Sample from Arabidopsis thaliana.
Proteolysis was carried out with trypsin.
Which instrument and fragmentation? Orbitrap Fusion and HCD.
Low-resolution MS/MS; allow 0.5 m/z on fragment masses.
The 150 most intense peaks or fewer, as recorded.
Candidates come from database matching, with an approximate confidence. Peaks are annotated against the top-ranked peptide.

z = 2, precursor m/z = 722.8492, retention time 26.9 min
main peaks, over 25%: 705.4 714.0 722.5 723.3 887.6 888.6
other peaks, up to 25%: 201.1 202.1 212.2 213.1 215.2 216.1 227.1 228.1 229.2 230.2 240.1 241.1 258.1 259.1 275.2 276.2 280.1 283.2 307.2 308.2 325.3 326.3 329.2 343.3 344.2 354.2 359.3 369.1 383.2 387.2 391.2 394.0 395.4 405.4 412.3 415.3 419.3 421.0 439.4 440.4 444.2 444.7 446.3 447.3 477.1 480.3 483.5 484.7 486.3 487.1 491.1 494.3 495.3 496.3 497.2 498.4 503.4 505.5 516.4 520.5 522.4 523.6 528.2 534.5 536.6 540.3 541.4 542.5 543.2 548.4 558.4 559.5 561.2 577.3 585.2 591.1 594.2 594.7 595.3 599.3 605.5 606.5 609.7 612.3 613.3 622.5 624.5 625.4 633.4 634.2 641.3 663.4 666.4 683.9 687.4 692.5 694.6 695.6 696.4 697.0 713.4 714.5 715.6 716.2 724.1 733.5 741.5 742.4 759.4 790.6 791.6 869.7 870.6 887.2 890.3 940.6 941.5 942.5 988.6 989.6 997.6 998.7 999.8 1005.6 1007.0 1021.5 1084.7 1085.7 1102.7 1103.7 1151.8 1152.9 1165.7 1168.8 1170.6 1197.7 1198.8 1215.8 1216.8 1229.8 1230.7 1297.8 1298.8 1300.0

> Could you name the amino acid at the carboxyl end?
K (lysine).

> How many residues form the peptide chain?
Its length is 13 residues.

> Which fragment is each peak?
405.4 -> y3 | 534.5 -> y4 | 605.5 -> y5 | 790.6 -> y7 | 887.6 -> y8 | 988.6 -> y9 | 1102.7 -> y10 | 1215.8 -> y11 | 230.2 -> b2 | 558.4 -> b5 | 1084.7 -> y10-H2O | 1085.7 -> y10-NH3 | 1197.7 -> y11-H2O | 212.2 -> b2-H2O | 439.4 -> b4-H2O | 440.4 -> b4-NH3 | 541.4 -> b5-NH3 | 694.6 -> b7-H2O | 714.0 -> prec-H2O²⁺ | 542.5 -> b5-NH3 iso1 | 606.5 -> y5 iso1 | 791.6 -> y7 iso1 | 888.6 -> y8 iso1 | 989.6 -> y9 iso1 | 1103.7 -> y10 iso1 | 1216.8 -> y11 iso1

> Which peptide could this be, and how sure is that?
QTLNTPGQAEEEK
Assignment confidence: very high, 99%